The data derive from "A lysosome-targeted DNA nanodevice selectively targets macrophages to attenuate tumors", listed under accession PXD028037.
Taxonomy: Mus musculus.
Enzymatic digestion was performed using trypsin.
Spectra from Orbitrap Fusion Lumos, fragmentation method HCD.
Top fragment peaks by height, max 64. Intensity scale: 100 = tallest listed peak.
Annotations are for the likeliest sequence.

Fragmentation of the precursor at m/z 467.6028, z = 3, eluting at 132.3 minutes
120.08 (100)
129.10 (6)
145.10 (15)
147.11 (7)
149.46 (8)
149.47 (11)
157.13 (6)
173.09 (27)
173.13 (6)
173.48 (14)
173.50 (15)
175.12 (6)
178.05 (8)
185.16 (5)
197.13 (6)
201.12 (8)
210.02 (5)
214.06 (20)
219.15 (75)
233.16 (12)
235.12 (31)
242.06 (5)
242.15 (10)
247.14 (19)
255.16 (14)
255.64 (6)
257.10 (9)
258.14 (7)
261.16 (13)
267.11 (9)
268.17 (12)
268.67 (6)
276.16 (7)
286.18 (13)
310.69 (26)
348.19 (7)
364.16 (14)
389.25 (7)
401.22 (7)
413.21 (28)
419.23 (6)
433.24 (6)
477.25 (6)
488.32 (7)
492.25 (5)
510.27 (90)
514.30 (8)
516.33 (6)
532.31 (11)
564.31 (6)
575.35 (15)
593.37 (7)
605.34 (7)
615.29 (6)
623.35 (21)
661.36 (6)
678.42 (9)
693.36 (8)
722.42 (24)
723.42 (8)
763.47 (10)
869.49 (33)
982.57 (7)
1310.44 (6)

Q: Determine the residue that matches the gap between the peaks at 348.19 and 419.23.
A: They sit 71.04 apart, and that matches alanine (A) (residue mass 71.04).

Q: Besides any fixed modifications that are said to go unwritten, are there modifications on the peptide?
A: No, none.

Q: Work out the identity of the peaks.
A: y1+ = 147.11, y2+ = 276.16, y3+ = 413.21, y4+ = 510.27, y4++ = 255.64, y5+ = 623.35, y6+ = 722.42, y7+ = 869.49, y8+ = 982.57, b2+ = 247.14, b3+ = 348.19, b4+ = 419.23, b5+ = 532.31, y1-H2O+ = 129.10, y2-H2O+ = 258.14, y4-H2O+ = 492.25, y5-H2O+ = 605.34, b4-H2O+ = 401.22, b5-H2O+ = 514.30, b6-H2O+ = 661.36, a2+ = 219.15, internal-TA-CO = 145.10, internal-TA = 173.09, internal-VT-CO = 173.13, internal-VT = 201.12, internal-IF-CO = 233.16, internal-PH = 235.12, internal-IF = 261.16, internal-HE = 267.11, internal-TAI-H2O = 268.17, internal-TAI = 286.18, internal-PHE = 364.16, internal-TAIF = 433.24, internal-LPHE = 477.25, imm F = 120.08

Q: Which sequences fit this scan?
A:
1. FVTAIFVLPHEK, very strong

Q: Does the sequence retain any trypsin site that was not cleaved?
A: None present.

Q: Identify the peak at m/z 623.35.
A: What appears at m/z 623.35 is y5+, namely the last 5 residues (LPHEK), charge 1+.

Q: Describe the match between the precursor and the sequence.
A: The m/z calculates to 467.6027, so the error is +0.1 ppm.